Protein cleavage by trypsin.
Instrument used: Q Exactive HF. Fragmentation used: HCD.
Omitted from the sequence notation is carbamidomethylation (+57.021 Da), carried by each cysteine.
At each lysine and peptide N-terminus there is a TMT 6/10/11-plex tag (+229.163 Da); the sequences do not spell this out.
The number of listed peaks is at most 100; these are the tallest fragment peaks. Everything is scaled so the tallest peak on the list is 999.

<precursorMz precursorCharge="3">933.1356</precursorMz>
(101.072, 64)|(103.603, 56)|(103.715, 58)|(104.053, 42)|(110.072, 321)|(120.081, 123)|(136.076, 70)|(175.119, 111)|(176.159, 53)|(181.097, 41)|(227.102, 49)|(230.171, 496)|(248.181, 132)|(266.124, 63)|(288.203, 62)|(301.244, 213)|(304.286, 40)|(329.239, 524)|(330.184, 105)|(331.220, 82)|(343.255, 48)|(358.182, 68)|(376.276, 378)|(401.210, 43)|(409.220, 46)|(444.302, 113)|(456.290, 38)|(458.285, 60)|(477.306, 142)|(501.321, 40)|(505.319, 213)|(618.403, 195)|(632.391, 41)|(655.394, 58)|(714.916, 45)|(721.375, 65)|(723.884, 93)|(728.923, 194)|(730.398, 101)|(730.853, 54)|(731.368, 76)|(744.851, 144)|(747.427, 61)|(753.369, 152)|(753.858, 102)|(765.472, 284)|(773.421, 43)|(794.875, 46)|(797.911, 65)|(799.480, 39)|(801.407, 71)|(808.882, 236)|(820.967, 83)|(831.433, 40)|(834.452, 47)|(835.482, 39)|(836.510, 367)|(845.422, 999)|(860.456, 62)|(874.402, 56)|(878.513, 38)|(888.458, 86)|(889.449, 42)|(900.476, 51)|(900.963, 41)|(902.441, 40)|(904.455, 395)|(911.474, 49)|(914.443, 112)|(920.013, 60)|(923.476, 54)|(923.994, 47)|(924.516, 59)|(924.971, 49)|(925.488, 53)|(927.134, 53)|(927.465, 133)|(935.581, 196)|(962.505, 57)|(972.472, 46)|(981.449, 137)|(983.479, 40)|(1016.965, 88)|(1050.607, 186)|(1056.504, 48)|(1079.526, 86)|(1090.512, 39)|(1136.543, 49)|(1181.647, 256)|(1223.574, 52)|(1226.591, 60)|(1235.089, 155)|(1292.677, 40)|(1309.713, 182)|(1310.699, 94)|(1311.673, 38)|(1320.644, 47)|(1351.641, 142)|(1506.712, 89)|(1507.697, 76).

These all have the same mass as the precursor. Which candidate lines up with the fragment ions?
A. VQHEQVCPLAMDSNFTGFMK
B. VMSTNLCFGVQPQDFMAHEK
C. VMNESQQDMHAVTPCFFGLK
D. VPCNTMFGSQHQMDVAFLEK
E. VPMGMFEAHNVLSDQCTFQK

Selected: D, VPCNTMFGSQHQMDVAFLEK. Matched ions (b and y): 3 for A, 4 for B, 3 for C, 24 for D and 3 for E.

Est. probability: 99%
Annotation: 101.072 immonium Q | 104.053 immonium M | 110.072 immonium H | 120.081 immonium F | 230.171 tag ion | 266.124 int QH | 301.244 a1 | 329.239 b1 | 376.276 y1 | 505.319 y2 | 618.403 y3 | 723.884 y10^2+ | 744.851 b11^2+ | 765.472 y4 | 773.421 a5 | 801.407 b5 | 808.882 b12^2+ | 831.433 y12^2+ | 836.510 y5 | 874.402 b13^2+ | 914.443 b6-H2O | 924.971 y14-NH3^2+ | 927.134 prec-H2O^3+ | 927.465 prec-NH3^3+ | 935.581 y6 | 981.449 b15^2+ | 1016.965 b16^2+ | 1050.607 y7 | 1079.526 b7 | 1090.512 b17^2+ | 1136.543 b8 | 1181.647 y8 | 1223.574 b9 | 1235.089 y19^2+ | 1292.677 y9-NH3 | 1309.713 y9 | 1351.641 b10